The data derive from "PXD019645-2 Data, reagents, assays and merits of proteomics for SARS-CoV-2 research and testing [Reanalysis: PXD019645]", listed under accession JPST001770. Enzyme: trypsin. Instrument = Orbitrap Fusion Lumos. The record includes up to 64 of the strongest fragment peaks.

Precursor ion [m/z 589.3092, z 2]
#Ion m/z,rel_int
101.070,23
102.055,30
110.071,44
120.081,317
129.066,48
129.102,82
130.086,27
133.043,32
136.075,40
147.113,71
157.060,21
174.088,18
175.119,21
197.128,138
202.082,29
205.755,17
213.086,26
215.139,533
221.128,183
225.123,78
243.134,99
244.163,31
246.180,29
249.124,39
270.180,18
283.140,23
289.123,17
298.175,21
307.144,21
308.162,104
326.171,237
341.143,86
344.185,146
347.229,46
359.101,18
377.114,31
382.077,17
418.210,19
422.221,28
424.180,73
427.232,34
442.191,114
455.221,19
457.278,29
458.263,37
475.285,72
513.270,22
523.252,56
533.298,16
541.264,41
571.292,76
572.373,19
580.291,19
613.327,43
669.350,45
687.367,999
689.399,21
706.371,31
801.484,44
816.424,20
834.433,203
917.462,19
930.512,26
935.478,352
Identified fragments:
* 147.113 = y1
* 246.180 = y2
* 347.229 = y3
* 475.285 = y4
* 687.367 = y6
* 834.433 = y7
* 935.478 = y8
* 243.134 = b2
* 344.185 = b3
* 129.102 = y1-H2O
* 130.086 = y1-NH3
* 457.278 = y4-H2O
* 458.263 = y4-NH3
* 669.350 = y6-H2O
* 816.424 = y7-H2O
* 917.462 = y8-H2O
* 225.123 = b2-H2O
* 326.171 = b3-H2O
* 102.055 = a1
* 215.139 = a2
* 213.086 = internal-PD
* 221.128 = internal-TF-CO
* 249.124 = internal-TF
* 341.143 = internal-PDQ
* 442.191 = internal-PDQT
* 541.264 = internal-PDQTV
* 101.070 = Q immonium
* 120.081 = F immonium
Rank 1: EITFPDQTVK (confident, 99%)
Molecular formula: C53H84N12O18
Monoisotopic mass: 1176.6027 Da
Precursor mass error: +1.0 ppm
Order not fixed by the main ion series: E1-I2, P5-D6